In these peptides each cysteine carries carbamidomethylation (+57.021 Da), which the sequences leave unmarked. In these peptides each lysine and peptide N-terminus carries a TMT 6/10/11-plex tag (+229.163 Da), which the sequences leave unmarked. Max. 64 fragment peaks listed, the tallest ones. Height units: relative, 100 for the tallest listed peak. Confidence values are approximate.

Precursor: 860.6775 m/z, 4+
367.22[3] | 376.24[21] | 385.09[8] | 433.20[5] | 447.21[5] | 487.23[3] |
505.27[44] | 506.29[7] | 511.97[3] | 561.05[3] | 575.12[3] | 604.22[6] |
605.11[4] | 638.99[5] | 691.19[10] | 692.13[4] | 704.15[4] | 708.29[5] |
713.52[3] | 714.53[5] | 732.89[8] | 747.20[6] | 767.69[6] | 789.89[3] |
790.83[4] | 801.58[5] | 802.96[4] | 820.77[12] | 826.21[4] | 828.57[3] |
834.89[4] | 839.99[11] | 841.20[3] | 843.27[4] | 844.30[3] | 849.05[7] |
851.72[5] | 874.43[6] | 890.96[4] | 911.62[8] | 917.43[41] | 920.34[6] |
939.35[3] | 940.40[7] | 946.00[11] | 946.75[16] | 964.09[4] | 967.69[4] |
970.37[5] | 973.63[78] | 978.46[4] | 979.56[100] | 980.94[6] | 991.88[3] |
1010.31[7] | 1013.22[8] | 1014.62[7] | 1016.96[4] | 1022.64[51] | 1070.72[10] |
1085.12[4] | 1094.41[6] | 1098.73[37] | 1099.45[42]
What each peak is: 376.24: y1; 505.27: y2; 604.22: y3; 691.19: y4; 1013.22: b13++; 1070.72: b14++; 979.56: b20+++; 487.23: y2-H2O; 820.77: b16+++ or y5; 917.43: b18+++ or b4-NH3; 506.29: y2 isotope; 692.13: y4 isotope
Rank 1: LKPHQVDGVQFMWDCCCESVEK [near certain, 99%]
Chemical formula: C141[13C]12H238N35[15N]3O43S4
Calculated mass: 3438.6801 Da
Mass error: +0.2 ppm
Intensity explained: 37%
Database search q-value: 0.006
Neutral mass: 3438.681 Da

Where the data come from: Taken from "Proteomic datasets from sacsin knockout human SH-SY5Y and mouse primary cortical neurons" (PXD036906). The sample was sourced from Mus musculus. For digestion, trypsin was used. Fragmentation used: CID. Fragments were measured at unit resolution, so match them within 0.5 m/z.